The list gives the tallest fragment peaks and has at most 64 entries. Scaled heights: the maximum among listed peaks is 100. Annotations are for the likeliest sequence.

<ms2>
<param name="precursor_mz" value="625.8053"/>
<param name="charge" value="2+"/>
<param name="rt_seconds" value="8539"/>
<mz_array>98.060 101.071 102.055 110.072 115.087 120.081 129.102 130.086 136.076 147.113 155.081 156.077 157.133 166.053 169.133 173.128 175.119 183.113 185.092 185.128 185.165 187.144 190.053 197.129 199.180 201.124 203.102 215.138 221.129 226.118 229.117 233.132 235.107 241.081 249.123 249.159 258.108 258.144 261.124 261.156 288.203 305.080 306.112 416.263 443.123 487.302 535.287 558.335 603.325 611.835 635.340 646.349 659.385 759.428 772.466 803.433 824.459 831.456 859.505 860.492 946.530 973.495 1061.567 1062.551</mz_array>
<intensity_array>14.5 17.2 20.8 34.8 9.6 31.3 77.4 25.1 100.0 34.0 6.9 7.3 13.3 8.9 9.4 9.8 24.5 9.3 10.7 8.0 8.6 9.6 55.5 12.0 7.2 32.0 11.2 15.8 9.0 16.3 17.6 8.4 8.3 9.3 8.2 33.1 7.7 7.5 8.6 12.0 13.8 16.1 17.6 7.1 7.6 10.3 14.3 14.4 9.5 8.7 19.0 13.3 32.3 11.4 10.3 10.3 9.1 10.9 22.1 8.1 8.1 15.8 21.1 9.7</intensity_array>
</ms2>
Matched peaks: 175.119 = y1, 288.203 = y2, 416.263 = y3, 487.302 = y4, 558.335 = y5, 659.385 = y6, 772.466 = y7, 859.505 = y8, 946.530 = y9, 1061.567 = y10, 190.053 = b1, 305.080 = b2, 241.081 = b2-CH4SO, 101.071 = Q immonium
Sequence: [+42.0106]-M[+15.9949]DSSLTAAQIR
Probability: 99%
Theoretical neutral mass: 1249.5973 Da
Precursor mass error: -1.0 ppm
Intensity explained: 24%
Bonds covered: 10 of 10
Protein's organism: Danio rerio
Stretches of unproven order: none

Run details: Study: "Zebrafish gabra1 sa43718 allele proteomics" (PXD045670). Source organism: Danio rerio. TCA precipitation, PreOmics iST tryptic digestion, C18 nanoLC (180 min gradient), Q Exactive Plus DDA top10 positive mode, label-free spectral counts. The sample: material: whole brain homogenate. Digested with trypsin.